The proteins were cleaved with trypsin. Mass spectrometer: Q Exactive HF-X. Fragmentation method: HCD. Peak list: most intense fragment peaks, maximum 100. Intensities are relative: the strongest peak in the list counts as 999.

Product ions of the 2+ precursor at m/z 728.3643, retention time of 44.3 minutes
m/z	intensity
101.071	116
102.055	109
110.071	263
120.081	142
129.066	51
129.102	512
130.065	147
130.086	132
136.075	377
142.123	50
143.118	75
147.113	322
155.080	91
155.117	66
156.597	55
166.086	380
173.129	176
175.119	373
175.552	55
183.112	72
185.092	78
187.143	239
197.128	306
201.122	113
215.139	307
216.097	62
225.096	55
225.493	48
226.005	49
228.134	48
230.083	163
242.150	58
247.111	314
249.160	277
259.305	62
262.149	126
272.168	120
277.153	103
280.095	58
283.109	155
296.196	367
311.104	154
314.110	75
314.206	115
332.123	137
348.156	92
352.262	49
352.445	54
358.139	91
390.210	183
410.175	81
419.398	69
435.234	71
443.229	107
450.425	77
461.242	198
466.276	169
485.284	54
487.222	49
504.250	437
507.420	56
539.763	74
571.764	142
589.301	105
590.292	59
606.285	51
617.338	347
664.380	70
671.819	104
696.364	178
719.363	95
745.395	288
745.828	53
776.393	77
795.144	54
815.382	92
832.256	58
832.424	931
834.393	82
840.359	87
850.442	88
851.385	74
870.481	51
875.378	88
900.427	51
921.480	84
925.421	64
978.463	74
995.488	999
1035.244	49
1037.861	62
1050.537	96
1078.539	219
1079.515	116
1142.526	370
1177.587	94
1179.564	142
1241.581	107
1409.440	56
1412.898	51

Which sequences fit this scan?
LTVM[+15.9949]YSQINGASR, probability 0.99

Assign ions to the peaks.
995.488 is y9+, 832.424 is y8+, 504.250 is y5+, 136.075 is Y immonium, 175.119 is y1+, 1142.526 is y10+, 296.196 is b3-H2O+, 617.338 is y6+, 247.111 is VM[+15.9949] internal, 215.139 is b2+, 197.128 is b2-H2O+, 745.395 is y7+, 187.143 is a2+, 461.242 is b4+, 390.210 is y4+, 696.364 is precursor-CH4SO++, 173.129 is TV-CO internal, 283.109 is M[+15.9949]Y-CO internal, 311.104 is M[+15.9949]Y internal, 571.764 is y10++, 262.149 is y2+, 101.071 is Q immonium, 314.206 is b3+, 201.122 is TV internal, 1241.581 is y11+, 443.229 is b4-H2O+, 671.819 is y12++, 719.363 is precursor-H2O++, 1177.587 is y11-CH4SO+, 348.156 is TVM[+15.9949] internal, 410.175 is VM[+15.9949]Y internal, 978.463 is y9-NH3+, 539.763 is y10-CH4SO++, 183.112 is TV-H2O internal, 216.097 is SQ internal, 242.150 is QI internal, 129.066 is GA internal, 606.285 is b5-H2O+, 487.222 is y5-NH3+, 228.134 is IN internal

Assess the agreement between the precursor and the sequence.
Theoretical m/z = 728.3667, thus error = -3.2 ppm.

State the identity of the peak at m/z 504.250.
The peak at m/z 504.250 belongs to y5+, i.e. the last 5 residues (NGASR), charge 1+.